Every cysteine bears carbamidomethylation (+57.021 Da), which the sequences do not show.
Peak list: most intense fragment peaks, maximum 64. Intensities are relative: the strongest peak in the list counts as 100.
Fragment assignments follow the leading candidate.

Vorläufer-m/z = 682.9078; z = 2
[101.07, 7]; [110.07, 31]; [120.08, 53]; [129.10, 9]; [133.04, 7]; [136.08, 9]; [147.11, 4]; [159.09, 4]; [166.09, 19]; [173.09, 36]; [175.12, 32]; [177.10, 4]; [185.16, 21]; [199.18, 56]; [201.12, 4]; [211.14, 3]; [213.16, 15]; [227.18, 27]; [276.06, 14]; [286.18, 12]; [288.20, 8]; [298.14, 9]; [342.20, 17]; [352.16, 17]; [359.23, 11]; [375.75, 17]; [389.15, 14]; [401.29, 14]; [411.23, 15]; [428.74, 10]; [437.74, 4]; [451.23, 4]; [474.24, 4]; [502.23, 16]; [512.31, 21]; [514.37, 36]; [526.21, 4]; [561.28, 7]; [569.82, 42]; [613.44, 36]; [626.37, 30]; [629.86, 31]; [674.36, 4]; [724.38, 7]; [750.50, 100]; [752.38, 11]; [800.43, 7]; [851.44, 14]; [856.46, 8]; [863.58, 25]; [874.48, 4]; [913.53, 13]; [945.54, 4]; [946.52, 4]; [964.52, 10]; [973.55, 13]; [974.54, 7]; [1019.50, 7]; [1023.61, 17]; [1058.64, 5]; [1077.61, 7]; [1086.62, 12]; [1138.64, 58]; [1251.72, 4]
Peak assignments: 110.07 is immonium H, 133.04 is immonium C(cam), 175.12 is y_1, 185.16 is internal VL-CO, 199.18 is a_2, 213.16 is internal VL, 227.18 is b_2, 276.06 is internal DC, 288.20 is y_2, 342.20 is b_3, 375.75 is y_6(2+), 389.15 is internal LDC, 401.29 is y_3, 474.24 is a_4, 502.23 is b_4, 512.31 is y_8(2+), 514.37 is y_4, 526.21 is internal DCIH, 569.82 is y_9(2+), 613.44 is y_5, 626.37 is y_10(2+), 724.38 is a_6, 750.50 is y_6, 752.38 is b_6, 851.44 is b_7, 863.58 is y_7, 946.52 is b_8-H2O, 964.52 is b_8, 1023.61 is y_8, 1077.61 is b_9, 1138.64 is y_9, 1251.72 is y_10
Matches:
- LLDCIHVLLIR (prob. 99%)
Modified residues: only the fixed ones
Chemical formula: C62H109N17O15S
Mass error: +0.1 ppm
Intensity explained: 67%
Backbone bonds with an ion: 10 of 10
Organism: Homo sapiens
Observed mass: 1363.801 Da

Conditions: Biological source: Homo sapiens. Conditions of this sample: run type: fraction series; strain: Hep3B; material: cells; health: hepatocellular carcinoma; method: Q Exactive, data-dependent LC-MS/MS; fraction: fraction 21. Fragmentation mode: HCD.